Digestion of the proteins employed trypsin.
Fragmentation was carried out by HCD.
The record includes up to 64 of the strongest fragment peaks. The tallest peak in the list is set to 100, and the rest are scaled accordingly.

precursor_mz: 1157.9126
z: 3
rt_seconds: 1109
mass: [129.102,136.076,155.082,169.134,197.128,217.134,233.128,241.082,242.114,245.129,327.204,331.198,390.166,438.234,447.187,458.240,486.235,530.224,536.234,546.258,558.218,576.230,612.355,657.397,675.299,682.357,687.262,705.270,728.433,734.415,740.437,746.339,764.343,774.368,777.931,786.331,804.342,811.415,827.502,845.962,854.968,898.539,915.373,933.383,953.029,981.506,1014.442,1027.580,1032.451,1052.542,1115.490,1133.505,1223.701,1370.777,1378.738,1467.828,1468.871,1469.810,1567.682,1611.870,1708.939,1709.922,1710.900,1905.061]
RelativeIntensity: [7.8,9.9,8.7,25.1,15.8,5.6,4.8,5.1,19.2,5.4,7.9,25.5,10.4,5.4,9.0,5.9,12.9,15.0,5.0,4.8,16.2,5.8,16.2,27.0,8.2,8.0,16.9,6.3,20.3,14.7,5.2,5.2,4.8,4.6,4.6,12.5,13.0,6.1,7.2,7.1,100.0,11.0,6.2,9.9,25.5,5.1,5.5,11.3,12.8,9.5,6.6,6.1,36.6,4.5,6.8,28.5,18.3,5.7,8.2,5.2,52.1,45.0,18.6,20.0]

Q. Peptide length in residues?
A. Residue count: 33.

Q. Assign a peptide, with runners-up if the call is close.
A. EEGPYEVEVTYDGVPVPGSPFPVEAVAPTKPSK
Reliability: 99%

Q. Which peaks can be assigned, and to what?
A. 129.102 is y1-H2O, 136.076 is imm. Y, 155.082 is internal GP, 169.134 is internal VP-CO, 197.128 is internal VP, 217.134 is internal PF-CO, 241.082 is b2-H2O, 242.114 is internal PGS, 245.129 is internal PF, 327.204 is internal PTK, 331.198 is y3, 390.166 is internal PYE, 438.234 is internal PVPGS, 447.187 is internal EGPY, 486.235 is internal PGSPF, 558.218 is b5-H2O, 576.230 is b5, 612.355 is y12^2, 657.397 is y6, 687.262 is b6-H2O, 705.270 is b6, 728.433 is y7, 734.415 is y14^2, 777.931 is y15^2, 786.331 is b7-H2O, 804.342 is b7, 827.502 is y8, 845.962 is y17-H2O^2, 854.968 is y17^2, 898.539 is y9, 915.373 is b8-H2O, 933.383 is b8, 953.029 is y19^2, 1014.442 is b9-H2O, 1027.580 is y10, 1032.451 is b9, 1115.490 is b10-H2O, 1133.505 is b10, 1223.701 is y12, 1370.777 is y13, 1467.828 is y14, 1567.682 is b14, 1611.870 is y16, 1708.939 is y17, 1905.061 is y19

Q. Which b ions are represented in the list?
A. b5, b6, b7, b8, b9, b10 and b14.

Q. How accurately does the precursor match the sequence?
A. m/z (calc) = 1157.9117; error = +0.8 ppm.

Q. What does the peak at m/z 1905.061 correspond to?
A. Peak m/z 1905.061 -> y19: the last 19 residues (PVPGSPFPVEAVAPTKPSK), charge 1+.

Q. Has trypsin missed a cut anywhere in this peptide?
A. It has none.